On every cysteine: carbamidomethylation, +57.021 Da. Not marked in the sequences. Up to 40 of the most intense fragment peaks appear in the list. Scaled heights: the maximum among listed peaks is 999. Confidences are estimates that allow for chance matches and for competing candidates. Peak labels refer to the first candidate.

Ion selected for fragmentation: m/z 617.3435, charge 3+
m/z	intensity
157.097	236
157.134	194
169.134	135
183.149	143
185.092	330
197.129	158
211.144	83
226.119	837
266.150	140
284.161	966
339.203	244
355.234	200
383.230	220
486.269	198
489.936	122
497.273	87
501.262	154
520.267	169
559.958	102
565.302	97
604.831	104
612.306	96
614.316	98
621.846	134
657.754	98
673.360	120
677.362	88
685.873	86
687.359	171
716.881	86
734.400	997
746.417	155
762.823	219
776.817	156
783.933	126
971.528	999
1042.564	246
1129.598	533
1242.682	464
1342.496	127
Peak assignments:
157.097: a2
169.134: int PV-CO
185.092: b2
197.129: int PV
226.119: int PQ
266.150: b3-H2O
284.161: b3
339.203: int PQI
355.234: a4
383.230: b4
486.269: y8^2
497.273: int PQISA
565.302: y10^2
621.846: y11^2
677.362: y12-NH3^2
685.873: y12^2
734.400: y13^2
746.417: y6
783.933: y14^2
971.528: y8
1042.564: y9
1129.598: y10
1242.682: y11
Top candidate: SPVVPQISAPQSNKERL 99%
Calculated monoisotopic mass: 1849.0058 Da | Intensity explained: 77% | Bonds covered: 9 of 16 | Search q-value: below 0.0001 | Source protein: Nuclear pore complex protein Nup93 (Nup93, Q8BJ71) | Position in protein: 647-663 | Precursor neutral mass: 1849.009 Da | Residues the ladder does not order: S1-P2, P10-Q11, S12-L17

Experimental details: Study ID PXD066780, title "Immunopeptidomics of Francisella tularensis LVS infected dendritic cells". Measurement was carried out with no protease digestion. The mass spectrometer was Q Exactive.